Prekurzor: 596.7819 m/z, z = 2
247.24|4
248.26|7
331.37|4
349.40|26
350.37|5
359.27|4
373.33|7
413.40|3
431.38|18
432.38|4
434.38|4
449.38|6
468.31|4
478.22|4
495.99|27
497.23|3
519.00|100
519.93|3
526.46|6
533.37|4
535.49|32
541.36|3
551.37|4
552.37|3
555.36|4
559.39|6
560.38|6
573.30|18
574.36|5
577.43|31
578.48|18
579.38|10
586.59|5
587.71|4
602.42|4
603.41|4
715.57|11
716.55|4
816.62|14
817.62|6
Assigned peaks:
ion	m/z
y(7)-H2O++ or a(3)+	349.40
y(4)+	434.38
b(4)+	478.22
y(9)++	495.99
b(5)-H2O+	573.30
b(5)-H2O+ isotope	574.36
y(6)+	602.42
y(7)+	715.57
y(7)+ isotope	716.55
y(8)+	816.62
y(8)+ isotope	817.62
Candidate: DSC[Propionamide]TLPASAEK
Match probability: 90%
Next best: none in contention
Molecular formula: C48H81N13O20S; Precursor error: +4.3 ppm; Explained intensity: 28%; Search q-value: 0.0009

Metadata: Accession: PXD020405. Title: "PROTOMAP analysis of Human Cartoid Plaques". The sample was obtained from Homo sapiens. Peptides were produced with trypsin as the protease. Ions fragmented via CID. MS2 resolution: low (0.5 m/z tolerance).